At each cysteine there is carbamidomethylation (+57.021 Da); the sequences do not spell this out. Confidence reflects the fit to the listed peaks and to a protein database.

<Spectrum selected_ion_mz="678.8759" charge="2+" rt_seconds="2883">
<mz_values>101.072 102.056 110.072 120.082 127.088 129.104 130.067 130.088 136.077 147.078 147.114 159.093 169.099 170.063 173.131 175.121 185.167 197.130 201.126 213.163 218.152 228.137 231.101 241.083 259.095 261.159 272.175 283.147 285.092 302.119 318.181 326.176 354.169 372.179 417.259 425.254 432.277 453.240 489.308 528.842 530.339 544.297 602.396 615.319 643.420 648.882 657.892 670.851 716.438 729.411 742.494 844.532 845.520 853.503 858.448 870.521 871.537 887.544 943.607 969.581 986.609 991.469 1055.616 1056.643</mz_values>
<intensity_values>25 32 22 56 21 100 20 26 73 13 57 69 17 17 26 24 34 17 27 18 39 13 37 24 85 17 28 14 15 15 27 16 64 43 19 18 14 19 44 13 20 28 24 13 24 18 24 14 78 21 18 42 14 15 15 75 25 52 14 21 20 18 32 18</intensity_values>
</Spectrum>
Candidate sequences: {"WDNAQVILVGNK": "80%", "WDNAQVLLVGNK": "20%"}
I/L variants: identical fragment masses.
Observed mass: 1355.737 Da
What each peak is (first sequence):
imm(Q)	101.07
y1-18	129.10
y1-17	130.09
y1	147.11
imm(W)	159.09
y2	261.16
b2	302.12
y3	318.18
y5	530.34
y6	643.42
y7	742.49
y10	1055.62

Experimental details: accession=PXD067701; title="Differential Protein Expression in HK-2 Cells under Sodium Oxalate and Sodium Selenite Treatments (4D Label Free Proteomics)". The biological source of the sample is Homo sapiens. The sample: strain: HK-2; material: cells. The proteins underwent trypsin digestion. Instrument = Q Exactive; fragmentation = HCD.